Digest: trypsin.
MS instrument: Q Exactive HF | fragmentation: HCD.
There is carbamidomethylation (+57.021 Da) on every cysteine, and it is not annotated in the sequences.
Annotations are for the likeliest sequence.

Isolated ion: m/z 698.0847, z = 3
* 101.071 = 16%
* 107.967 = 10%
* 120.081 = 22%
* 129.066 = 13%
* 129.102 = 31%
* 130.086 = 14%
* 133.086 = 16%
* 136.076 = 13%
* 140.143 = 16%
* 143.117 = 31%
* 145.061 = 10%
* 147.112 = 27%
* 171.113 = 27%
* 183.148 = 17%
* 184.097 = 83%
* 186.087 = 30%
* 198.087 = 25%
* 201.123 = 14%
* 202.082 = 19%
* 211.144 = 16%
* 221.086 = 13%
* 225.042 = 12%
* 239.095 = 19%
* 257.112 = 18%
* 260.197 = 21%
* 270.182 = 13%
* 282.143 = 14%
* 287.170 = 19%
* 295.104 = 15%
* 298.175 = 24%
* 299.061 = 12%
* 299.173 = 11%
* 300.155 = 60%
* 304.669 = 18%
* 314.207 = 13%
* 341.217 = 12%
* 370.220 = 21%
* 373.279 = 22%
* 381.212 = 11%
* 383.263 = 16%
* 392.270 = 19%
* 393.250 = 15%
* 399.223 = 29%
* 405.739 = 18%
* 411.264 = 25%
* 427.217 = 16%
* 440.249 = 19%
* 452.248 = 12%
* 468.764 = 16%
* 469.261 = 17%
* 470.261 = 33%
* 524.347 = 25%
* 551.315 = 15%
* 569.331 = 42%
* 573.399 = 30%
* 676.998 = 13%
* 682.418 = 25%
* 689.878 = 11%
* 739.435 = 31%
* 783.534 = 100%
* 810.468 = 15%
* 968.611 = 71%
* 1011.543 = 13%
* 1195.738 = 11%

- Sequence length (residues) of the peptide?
  Residue count: 21.

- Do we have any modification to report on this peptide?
  Yes, record succinylation on K2.

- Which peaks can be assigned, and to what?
  147.112 is y1; 260.197 is y2; 373.279 is y3; 573.399 is y5; 783.534 is y7; 392.270 is y7++; 968.611 is y9; 1195.738 is y12; 300.155 is b2; 399.223 is b3; 470.261 is b4; 569.331 is b5; 682.418 is b6; 739.435 is b7; 370.220 is b7++; 810.468 is b8; 405.739 is b8++; 1011.543 is b11; 129.102 is y1-H2O; 130.086 is y1-NH3; 383.263 is y7-H2O++; 282.143 is b2-H2O; 381.212 is b3-H2O; 452.248 is b4-H2O; 551.315 is b5-H2O; 440.249 is b9-H2O++; 468.764 is b10-H2O++; 129.066 is int(GA); 143.117 is int(VA-CO); 145.061 is int(SG); 171.113 is int(VA); 183.148 is int(PL-CO); 186.087 is int(GQ); 201.123 is int(LS); 202.082 is int(SGG); 211.144 is int(PL); 270.182 is int(VAV); 298.175 is int(PLS); 299.173 is int(IGQ); 314.207 is int(LSL); 341.217 is int(AVLG); 524.347 is int(PLSLL); 101.071 is Q immonium; 469.261 is b10-H2O++ isotope

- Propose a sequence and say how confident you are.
  1. AK[Succinyl]VAVLGASGGIGQPLSLLLK, 90%

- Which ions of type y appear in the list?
  y1, y2, y3, y5, y7, y9 and y12.

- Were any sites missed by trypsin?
  None.